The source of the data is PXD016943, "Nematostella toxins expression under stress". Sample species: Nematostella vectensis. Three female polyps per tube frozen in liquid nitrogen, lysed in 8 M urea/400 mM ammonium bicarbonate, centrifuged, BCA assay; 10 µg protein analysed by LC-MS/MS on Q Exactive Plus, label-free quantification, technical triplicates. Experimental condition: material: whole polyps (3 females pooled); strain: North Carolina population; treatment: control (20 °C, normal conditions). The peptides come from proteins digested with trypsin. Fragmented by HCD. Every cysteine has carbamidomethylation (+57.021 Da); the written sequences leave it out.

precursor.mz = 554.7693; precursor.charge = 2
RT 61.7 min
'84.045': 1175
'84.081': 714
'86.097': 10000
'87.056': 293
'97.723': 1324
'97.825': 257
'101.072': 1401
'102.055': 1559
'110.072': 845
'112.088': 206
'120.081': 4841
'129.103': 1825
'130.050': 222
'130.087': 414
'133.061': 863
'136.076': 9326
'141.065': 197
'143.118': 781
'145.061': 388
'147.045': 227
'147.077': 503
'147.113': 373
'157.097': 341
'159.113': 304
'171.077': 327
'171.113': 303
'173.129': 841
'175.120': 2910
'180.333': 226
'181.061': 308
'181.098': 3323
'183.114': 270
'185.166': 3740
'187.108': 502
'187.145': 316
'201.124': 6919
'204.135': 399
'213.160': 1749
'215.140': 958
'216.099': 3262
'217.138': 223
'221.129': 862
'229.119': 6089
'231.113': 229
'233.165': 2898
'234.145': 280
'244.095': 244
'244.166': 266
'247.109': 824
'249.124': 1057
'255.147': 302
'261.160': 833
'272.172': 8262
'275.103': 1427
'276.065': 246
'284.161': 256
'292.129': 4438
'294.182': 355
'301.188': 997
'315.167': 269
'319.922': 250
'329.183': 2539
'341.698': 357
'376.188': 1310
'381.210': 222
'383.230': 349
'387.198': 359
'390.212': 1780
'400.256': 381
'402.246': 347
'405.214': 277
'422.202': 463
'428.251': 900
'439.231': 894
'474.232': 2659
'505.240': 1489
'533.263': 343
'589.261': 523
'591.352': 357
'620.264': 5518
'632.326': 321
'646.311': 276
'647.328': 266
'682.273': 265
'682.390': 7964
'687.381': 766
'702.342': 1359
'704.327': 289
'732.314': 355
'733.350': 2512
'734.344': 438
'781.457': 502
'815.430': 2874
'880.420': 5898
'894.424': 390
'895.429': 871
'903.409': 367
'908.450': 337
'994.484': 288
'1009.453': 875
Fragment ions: [(175.120, "y1 +R"), (390.212, "y3 +TN"), (505.240, "y4 +D"), (620.264, "y5 +D"), (733.350, "y6 +I"), (880.420, "y7 +F"), (229.119, "b2 +VE"), (376.188, "b3 +F"), (201.124, "a2"), (84.045, "E-H2O immonium"), (86.097, "L/I immonium"), (87.056, "N immonium"), (102.055, "E immonium"), (112.088, "R-NH3 immonium"), (120.081, "F immonium")]
Top hit: VEFIDDTNR, very strong, 99%
Modified residues: none
Chemical formula: C47H73N13O18
Calculated mass: 1107.5197 Da
Precursor mass error: +4.0 ppm
Matched intensity: 37%
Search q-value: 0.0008
Taxon: Nematostella vectensis
Observed mass: 1107.524 Da
Residues whose order the peaks leave open: V1-E2, T7-N8